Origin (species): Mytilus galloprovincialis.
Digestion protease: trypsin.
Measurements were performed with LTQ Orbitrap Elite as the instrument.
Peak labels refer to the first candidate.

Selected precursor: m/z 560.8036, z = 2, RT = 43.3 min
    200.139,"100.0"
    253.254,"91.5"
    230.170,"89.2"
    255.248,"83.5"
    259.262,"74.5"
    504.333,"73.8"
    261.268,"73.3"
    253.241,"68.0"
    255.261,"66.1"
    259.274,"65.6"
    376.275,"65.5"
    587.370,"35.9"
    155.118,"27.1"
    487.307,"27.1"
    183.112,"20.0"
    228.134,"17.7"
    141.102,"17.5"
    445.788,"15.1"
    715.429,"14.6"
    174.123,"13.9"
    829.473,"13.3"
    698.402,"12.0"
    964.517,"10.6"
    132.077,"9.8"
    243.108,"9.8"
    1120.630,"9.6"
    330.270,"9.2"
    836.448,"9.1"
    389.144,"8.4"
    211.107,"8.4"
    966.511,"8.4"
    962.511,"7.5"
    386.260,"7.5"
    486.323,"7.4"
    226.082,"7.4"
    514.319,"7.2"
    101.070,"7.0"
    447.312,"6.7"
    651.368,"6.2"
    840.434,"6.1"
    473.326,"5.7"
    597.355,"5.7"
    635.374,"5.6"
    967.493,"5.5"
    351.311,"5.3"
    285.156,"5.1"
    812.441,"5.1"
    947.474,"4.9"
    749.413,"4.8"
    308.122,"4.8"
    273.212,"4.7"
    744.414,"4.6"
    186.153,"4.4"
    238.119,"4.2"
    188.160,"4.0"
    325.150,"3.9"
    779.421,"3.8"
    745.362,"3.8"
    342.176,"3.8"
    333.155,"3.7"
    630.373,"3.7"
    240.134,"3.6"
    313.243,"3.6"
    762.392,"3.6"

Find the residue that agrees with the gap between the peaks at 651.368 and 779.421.
Gap of 128.053 observed, consistent with residue mass 128.059 for glutamine (Q).

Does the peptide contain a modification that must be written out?
Yes, list oxidation on M5 and a TMT 6/10/11-plex tag on K7.

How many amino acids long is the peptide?
7 residues long.

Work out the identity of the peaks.
376.28 y1 +K[TMT6plex], 504.33 y2 +Q, 651.37 y3 +M[Oxidation], 779.42 y4 +Q, 228.13 b2 +NI, 342.18 b3 +N, 486.32 y2-18, 487.31 y2-17, 587.37 y3-64, 715.43 y4-64, 829.47 y5-64, 211.11 b2-17, 325.15 b3-17, 200.14 a2, 101.07 imm Q, 230.17 whole tag

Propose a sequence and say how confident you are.
NINQM[Oxidation]QK[TMT6plex]
Estimated confidence: very high, 99%

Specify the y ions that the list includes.
y1, y2, y3 and y4.

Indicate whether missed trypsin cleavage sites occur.
No site was missed.